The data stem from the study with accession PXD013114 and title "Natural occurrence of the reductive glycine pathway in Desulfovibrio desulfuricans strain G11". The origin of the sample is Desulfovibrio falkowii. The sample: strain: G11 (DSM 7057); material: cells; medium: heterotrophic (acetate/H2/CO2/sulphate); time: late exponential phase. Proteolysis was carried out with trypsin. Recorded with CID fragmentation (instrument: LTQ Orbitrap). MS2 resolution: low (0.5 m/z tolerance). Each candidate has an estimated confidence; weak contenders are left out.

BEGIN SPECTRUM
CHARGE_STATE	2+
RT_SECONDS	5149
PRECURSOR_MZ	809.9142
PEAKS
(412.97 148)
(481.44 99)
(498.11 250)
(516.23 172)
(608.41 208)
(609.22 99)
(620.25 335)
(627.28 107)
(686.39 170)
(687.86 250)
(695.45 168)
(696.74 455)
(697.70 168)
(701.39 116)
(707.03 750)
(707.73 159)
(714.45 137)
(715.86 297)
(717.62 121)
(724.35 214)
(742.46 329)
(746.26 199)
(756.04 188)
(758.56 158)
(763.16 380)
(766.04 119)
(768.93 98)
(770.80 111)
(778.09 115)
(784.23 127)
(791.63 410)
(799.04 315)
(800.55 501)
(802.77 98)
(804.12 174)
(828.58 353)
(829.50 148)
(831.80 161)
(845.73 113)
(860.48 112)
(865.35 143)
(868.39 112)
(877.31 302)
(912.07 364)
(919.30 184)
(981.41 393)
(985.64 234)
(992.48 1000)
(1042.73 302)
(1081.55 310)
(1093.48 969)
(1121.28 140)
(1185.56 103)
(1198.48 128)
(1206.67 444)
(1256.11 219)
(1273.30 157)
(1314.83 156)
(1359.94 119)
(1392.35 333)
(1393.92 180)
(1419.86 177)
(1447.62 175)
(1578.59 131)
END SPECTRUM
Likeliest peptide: LLGEITDGLSADEASK
Confidence in the match: almost certain, 99%
Close rivals: none close
Formula: C68H115N17O28
Monoisotopic mass: 1617.8097 Da
Precursor error: +2.5 ppm
Explained intensity: 44%
Backbone bonds with an ion: 8 of 15
Measured neutral mass: 1617.814 Da
Residues the ladder does not order: G3-E4, G8-L9, A11-D12, E13-K16
What each peak is: y6 = 620.25, y7 = 707.03, y9 = 877.31, y10 = 992.48, y11 = 1093.48, y12 = 1206.67, y14 = 1392.35, y14^2 = 696.74, b4 = 412.97, b6 = 627.28, b7 = 742.46, b12 = 1185.56, b7-H2O = 724.35, b10-H2O = 981.41, a5 = 498.11, a7 = 714.45, parent-H2O^2 = 800.55